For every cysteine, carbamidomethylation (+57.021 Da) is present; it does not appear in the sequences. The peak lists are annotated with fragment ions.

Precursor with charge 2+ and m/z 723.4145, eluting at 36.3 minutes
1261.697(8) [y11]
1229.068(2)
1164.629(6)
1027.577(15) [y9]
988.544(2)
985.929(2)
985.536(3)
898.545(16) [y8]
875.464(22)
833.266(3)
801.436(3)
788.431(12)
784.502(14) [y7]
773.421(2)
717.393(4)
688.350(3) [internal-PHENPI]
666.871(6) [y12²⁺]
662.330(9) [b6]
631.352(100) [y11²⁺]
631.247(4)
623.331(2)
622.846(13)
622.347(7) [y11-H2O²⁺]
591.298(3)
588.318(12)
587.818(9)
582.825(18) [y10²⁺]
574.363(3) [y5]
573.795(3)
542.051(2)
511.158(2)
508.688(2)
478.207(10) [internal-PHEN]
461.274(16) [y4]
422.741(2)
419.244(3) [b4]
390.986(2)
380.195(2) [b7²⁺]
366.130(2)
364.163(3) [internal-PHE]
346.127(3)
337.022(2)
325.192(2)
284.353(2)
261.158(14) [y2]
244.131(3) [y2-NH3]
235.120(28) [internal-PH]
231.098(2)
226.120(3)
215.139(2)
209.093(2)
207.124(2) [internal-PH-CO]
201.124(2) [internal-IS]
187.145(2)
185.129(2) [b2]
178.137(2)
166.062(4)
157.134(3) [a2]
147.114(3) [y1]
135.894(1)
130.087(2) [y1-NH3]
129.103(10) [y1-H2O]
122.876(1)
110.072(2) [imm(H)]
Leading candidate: LAPHENPIISLNK
Posterior probability: 99%
Also possible: nothing close
Theoretical neutral mass: 1444.8038 Da
Cleavages seen: 11 of 12
Measured neutral mass: 1444.814 Da
Residues whose order the peaks leave open: S10-L11

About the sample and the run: The sample analysed here came from Homo sapiens. Tandem mass spectra were obtained by HCD.